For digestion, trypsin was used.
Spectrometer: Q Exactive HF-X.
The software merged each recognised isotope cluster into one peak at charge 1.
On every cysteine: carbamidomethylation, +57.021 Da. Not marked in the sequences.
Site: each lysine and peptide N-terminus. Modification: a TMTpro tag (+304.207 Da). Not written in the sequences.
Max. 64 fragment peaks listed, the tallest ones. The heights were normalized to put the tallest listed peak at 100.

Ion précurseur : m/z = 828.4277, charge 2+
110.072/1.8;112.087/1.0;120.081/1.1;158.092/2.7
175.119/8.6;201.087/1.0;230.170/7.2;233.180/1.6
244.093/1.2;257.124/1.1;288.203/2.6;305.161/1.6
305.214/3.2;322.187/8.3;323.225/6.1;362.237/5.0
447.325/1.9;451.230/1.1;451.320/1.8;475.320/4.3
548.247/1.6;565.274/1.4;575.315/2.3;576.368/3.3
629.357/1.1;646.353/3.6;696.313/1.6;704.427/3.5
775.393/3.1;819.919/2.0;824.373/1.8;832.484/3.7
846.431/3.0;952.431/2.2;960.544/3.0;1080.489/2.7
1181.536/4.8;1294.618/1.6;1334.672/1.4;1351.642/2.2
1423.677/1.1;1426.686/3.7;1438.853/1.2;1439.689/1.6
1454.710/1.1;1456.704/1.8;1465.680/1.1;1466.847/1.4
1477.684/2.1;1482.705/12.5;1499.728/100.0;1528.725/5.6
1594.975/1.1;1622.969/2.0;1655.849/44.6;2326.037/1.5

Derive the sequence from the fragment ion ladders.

Converting the precursor at m/z 828.4277 (2+) to neutral mass gives 1654.841 Da.

y series from the C-terminal end, starting value H2O + H+ (19.018):
y1 175.119: +156.101 = R
y2 322.187: +147.068 = F
y3 451.230: +129.043 = E
y4 565.274: +114.044 = N
y5 696.313: +131.039 = M
y6 824.373: +128.060 = Q
y7 952.431: +128.058 = Q
y8 1080.489: +128.058 = Q
y9 1181.536: +101.047 = T
y10 1294.618: +113.082 = L/I
Final y -> MH+: 361.23 = G with the terminal +304.21

Reading from the N-terminal end, the b series starts at a proton (1.007):
b1 362.237: +361.230 = G with the terminal +304.21
b2 475.320: +113.083 = L/I
b3 576.368: +101.048 = T
b4 704.427: +128.059 = Q
b5 832.484: +128.057 = Q
b6 960.544: +128.060 = Q
b(n) 1334.672: +374.128 = a gap (residues unknown)
What is left from the last b ion to MH+ less water: 303.17 = possibly F + R

The match is GITQQQMNEFR (calculated mass 1654.842 Da). Note that the steps do not separate L from I.

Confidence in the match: near certain, 99%
What each peak is: Imm-R-NH3 = 112.087, Imm-F = 120.081, y1-NH3 = 158.092, y1 = 175.119, y2-NH3 = 305.161, intact tag = 305.214, y2 = 322.187, b1 = 362.237, a2 = 447.325, y3 = 451.230, b2 = 475.320, y4-NH3 = 548.247, y4 = 565.274, b3 = 576.368, y5 = 696.313, b4 = 704.427, p-NH3++ = 819.919, y6 = 824.373, b5 = 832.484, y7 = 952.431, b6 = 960.544, y8 = 1080.489, y9 = 1181.536, y10 = 1294.618, b9 = 1334.672, p = 1655.849